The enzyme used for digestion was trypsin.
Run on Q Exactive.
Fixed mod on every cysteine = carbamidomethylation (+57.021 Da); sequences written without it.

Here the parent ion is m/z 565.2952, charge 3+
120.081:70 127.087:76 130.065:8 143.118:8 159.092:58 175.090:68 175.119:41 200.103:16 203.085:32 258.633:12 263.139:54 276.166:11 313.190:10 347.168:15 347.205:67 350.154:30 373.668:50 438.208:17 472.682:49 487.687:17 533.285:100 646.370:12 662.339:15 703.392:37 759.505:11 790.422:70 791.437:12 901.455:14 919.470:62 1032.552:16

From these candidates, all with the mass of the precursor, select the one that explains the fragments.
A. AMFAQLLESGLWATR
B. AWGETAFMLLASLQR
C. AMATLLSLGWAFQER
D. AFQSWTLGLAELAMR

The peptide is AMFAQLLESGLWATR (A).

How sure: near certain
Ions assigned:
120.08  imm. F
159.09  imm. W
175.09  a2+
175.12  y1+
200.10  AQ internal
203.09  b2+
258.63  y4-NH3++
276.17  y2+
313.19  AQL internal
347.21  y3+
350.15  b3+
533.29  y4+
646.37  y5+
662.34  b6+
703.39  y6+
790.42  y7+
901.46  y8-H2O+
919.47  y8+
1032.55  y9+